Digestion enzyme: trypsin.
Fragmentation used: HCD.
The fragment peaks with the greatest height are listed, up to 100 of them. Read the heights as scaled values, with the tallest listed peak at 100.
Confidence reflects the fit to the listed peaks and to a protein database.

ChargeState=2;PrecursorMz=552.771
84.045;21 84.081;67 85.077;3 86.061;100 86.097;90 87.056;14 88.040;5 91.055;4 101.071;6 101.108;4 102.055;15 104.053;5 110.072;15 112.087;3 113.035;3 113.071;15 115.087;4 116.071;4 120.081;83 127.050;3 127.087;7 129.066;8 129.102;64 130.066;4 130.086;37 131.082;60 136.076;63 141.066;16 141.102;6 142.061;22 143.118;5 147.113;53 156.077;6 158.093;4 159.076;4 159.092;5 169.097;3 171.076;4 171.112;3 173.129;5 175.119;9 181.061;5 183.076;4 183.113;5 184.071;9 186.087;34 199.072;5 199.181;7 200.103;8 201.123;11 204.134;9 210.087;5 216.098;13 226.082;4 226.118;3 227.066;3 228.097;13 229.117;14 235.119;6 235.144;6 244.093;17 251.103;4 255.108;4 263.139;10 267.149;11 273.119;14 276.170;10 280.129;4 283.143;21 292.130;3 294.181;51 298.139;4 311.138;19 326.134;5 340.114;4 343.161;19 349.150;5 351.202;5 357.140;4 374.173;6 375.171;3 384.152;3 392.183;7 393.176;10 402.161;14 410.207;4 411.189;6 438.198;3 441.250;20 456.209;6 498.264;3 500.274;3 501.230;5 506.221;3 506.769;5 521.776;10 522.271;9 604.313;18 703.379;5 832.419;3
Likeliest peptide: [Carbamidomethyl]-TNEVYFFK, 90%
Modifications: carbamidomethylation on the N-terminus
Formula: C53H73N11O15
Calculated monoisotopic mass: 1103.5288 Da
Share of listed intensity explained: 49%
Cleavages seen: 7 of 7
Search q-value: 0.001
Measured neutral mass: 1103.527 Da
Residues the ladder does not order: none
Ion assignments: immonium E-H2O = 84.045; immonium K-NH3 = 84.081; immonium N = 87.056; immonium K = 101.108; immonium E = 102.055; immonium F = 120.081; y1-H2O = 129.102; y1-NH3 = 130.086; a1 = 131.082; immonium Y = 136.076; y1 = 147.113; b1 = 159.076; b2-H2O = 255.108; b2 = 273.119; y2-H2O = 276.170; y2 = 294.181; int. NEV = 343.161; int. EVY-H2O = 374.173; b3-H2O = 384.152; int. EVY = 392.183; b3 = 402.161; int. VYF = 410.207; y3 = 441.250; b4 = 501.230; int. NEVY = 506.221; y4 = 604.313; y5 = 703.379; y6 = 832.419